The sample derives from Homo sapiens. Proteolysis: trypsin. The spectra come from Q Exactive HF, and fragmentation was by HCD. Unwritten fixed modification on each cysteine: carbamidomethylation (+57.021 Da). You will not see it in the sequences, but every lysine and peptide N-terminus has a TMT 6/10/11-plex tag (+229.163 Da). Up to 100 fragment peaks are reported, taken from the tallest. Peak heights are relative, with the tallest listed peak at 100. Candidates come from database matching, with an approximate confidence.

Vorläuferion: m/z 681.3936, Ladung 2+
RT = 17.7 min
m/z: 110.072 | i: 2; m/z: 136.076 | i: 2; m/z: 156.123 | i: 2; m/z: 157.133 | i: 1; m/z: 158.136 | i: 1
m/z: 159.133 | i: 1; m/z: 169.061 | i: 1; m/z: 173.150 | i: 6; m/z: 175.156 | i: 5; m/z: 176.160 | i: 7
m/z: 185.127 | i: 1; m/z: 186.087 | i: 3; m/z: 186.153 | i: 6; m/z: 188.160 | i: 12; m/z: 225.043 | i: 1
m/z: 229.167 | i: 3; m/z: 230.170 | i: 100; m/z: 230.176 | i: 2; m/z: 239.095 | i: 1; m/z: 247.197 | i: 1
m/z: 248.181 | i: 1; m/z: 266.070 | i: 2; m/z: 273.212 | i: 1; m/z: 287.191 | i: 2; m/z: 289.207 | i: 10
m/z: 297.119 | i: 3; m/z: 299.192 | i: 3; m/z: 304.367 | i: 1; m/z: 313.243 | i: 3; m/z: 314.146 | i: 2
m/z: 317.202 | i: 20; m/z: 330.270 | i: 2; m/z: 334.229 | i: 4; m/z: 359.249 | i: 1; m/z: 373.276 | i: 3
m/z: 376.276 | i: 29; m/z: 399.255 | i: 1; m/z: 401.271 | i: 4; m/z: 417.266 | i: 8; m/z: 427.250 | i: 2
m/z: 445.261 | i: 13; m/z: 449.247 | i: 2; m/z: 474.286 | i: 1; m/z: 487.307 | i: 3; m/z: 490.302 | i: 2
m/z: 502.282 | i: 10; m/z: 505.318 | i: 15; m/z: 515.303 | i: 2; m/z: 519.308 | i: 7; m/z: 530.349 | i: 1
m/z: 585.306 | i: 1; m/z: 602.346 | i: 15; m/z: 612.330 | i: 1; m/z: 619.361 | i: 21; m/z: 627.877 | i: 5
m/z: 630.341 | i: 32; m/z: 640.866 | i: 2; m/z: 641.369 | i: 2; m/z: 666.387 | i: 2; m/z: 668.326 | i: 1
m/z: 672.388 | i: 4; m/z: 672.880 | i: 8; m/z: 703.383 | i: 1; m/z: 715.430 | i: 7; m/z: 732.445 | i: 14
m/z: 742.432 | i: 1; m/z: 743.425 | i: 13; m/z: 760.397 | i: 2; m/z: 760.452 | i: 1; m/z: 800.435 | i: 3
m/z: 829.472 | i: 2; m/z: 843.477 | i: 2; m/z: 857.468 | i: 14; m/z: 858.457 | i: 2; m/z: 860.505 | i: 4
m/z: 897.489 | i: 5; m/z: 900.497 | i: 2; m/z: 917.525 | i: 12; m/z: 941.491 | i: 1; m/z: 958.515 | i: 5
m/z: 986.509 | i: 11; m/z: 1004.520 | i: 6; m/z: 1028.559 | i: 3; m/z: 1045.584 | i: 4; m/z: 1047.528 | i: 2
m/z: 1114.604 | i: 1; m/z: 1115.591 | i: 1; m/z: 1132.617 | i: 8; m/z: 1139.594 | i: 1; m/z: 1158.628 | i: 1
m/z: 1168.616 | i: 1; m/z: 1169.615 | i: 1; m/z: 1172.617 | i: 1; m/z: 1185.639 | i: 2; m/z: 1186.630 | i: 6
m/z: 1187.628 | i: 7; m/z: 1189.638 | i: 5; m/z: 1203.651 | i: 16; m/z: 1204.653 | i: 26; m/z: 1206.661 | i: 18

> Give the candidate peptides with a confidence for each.
SQGQLNEK
Match confidence: 99%

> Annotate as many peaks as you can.
internal-QG = 186.087, tag ion = 230.170, a1 = 289.207, internal-QGQ = 314.146, b1 = 317.202, y1-NH3 = 359.249, y1 = 376.276, a2 = 417.266, b2-H2O = 427.250, b2 = 445.261, a3 = 474.286, y2-H2O = 487.307, b3 = 502.282, y2 = 505.318, a4 = 602.346, b4-H2O = 612.330, y3 = 619.361, b4 = 630.341, precursor-H2O++ = 672.388, precursor-NH3++ = 672.880, a5 = 715.430, y4 = 732.445, b5 = 743.425, a6 = 829.472, y5-NH3 = 843.477, b6 = 857.468, y5 = 860.505, y6-NH3 = 900.497, y6 = 917.525, a7 = 958.515, b7 = 986.509, y7-NH3 = 1028.559, y7 = 1045.584

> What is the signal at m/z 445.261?
The peak at m/z 445.261 comes from b2, that is, the first 2 residues (SQ), charge 1+.